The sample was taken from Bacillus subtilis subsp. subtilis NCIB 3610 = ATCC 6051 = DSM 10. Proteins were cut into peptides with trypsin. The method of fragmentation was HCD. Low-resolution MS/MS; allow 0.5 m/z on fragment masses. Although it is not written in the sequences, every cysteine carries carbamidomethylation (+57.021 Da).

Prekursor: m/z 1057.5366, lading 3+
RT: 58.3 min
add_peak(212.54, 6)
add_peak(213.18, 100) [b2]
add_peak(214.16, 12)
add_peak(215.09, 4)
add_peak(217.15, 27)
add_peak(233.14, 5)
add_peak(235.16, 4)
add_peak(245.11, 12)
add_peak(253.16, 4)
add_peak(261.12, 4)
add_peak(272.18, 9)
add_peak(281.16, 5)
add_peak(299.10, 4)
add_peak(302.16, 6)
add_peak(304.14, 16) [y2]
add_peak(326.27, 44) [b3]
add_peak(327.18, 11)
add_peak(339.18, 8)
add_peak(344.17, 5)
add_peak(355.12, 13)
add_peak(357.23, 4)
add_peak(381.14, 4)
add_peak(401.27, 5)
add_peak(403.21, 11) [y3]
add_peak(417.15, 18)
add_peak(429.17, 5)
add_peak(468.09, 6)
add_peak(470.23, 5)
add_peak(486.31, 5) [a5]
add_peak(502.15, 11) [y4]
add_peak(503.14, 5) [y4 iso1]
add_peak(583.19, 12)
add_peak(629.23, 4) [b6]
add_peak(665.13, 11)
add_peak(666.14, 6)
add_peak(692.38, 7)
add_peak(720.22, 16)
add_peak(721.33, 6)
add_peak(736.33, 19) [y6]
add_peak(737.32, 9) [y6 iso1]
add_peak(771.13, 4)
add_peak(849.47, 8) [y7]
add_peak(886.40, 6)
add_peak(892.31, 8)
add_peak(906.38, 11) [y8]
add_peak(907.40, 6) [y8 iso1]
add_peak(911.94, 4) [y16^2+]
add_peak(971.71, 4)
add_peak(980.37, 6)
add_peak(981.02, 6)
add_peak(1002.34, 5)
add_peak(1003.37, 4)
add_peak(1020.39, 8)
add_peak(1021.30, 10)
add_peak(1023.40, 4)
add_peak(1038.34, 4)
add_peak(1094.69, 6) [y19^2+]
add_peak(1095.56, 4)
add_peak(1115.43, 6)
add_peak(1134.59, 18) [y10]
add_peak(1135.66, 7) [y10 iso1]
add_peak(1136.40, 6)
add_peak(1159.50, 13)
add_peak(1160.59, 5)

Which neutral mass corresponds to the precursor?
3169.588 Da, the result of (m/z minus 1.00728) times 3.

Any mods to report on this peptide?
Negative.

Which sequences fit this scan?
1. IVLMGDPEQIDHPYLDSLNNGLAYVVER (0.99)

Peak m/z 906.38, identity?
The annotation at m/z 906.38 is y8, which stands for the last 8 residues (GLAYVVER), charge 1+.

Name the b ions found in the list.
b2, b3 and b6.